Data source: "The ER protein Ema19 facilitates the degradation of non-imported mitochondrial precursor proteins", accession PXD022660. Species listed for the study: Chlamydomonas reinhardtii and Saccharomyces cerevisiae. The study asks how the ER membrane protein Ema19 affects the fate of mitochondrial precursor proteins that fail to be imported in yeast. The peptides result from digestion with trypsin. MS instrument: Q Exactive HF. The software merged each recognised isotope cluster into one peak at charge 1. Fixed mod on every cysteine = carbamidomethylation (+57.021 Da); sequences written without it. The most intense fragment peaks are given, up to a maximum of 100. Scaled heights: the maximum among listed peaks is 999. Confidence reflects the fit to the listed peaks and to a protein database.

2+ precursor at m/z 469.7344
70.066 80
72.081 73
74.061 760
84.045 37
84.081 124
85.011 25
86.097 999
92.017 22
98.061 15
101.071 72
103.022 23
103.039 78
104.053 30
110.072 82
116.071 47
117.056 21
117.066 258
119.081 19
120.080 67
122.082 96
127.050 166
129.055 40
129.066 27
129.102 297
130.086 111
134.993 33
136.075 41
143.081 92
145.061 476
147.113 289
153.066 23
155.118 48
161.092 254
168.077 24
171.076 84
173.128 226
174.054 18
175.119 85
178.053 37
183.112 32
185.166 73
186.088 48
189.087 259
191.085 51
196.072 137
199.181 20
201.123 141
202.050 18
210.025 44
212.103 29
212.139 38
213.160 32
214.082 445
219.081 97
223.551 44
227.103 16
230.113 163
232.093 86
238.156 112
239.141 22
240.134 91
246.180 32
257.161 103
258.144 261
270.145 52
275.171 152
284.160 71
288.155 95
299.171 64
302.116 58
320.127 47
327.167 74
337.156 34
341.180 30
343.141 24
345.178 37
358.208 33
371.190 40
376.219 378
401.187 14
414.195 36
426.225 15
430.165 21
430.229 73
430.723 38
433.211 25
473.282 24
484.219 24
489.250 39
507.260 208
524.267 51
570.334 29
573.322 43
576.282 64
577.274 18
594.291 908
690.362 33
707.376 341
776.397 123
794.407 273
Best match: (+43.01)-TSLSMTQK
Reliability: 90%
Elemental formula: C37H67N11O15S | Theoretical neutral mass: 937.4539 Da | Mass error: +0.4 ppm | Explained intensity: 71% | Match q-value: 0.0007
Identified fragments: 147.113 = y1; 275.171 = y2; 376.219 = y3; 507.260 = y4; 594.291 = y5; 707.376 = y6; 794.407 = y7; 145.061 = b1; 232.093 = b2; 345.178 = b3; 129.102 = y1-H2O; 130.086 = y1-NH3; 257.161 = y2-H2O; 258.144 = y2-NH3; 358.208 = y3-H2O; 489.250 = y4-H2O; 576.282 = y5-H2O; 776.397 = y7-H2O; 214.082 = b2-H2O; 327.167 = b3-H2O; 414.195 = b4-H2O; 117.066 = a1; 173.128 = internal-SL-CO; 183.112 = internal-SL-H2O; 191.085 = internal-SM-CO; 201.123 = internal-SL; 212.103 = internal-TQ-H2O; 219.081 = internal-SM; 230.113 = internal-TQ; 270.145 = internal-SLS-H2O; 288.155 = internal-SLS; 302.116 = internal-SMT-H2O; 320.127 = internal-SMT; 433.211 = internal-LSMT; 74.061 = imm T; 84.045 = imm Q-NH3; 84.081 = imm K-NH3; 86.097 = imm L/I; 101.071 = imm Q; 104.053 = imm M